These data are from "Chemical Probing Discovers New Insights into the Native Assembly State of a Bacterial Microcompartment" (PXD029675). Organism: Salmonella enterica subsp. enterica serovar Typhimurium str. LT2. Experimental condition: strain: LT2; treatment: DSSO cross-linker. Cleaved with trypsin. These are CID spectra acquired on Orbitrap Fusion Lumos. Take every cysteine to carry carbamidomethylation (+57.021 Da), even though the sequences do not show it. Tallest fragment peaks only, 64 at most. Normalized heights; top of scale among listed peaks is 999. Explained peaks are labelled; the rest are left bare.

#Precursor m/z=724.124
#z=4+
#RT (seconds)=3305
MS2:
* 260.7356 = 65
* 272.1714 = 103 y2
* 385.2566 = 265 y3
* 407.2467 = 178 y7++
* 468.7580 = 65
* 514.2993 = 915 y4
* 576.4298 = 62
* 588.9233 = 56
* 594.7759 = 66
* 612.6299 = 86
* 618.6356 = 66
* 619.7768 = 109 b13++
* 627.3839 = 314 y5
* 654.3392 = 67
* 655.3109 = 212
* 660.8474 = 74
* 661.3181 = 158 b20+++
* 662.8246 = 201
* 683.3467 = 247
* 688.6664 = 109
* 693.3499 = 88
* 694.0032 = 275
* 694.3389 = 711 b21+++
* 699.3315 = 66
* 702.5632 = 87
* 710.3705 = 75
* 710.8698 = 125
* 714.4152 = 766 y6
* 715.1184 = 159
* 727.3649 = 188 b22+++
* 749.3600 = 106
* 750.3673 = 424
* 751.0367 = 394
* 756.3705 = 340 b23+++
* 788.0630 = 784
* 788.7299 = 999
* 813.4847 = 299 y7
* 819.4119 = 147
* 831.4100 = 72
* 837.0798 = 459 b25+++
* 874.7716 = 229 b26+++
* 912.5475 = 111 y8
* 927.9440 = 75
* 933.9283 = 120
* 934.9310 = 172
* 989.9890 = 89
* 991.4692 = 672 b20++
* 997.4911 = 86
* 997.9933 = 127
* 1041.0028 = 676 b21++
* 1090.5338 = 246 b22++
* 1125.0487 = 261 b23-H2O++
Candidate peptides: {"TGAGPHIM(ox)AADEAVKATNTEVVSIELPR": 0.90}
Modifications: oxidation on M8
Formula: C123H205N35O43S
Calculated monoisotopic mass: 2892.4651 Da
Bond coverage: 8 of 27
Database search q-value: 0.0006
Neutral mass: 2892.467 Da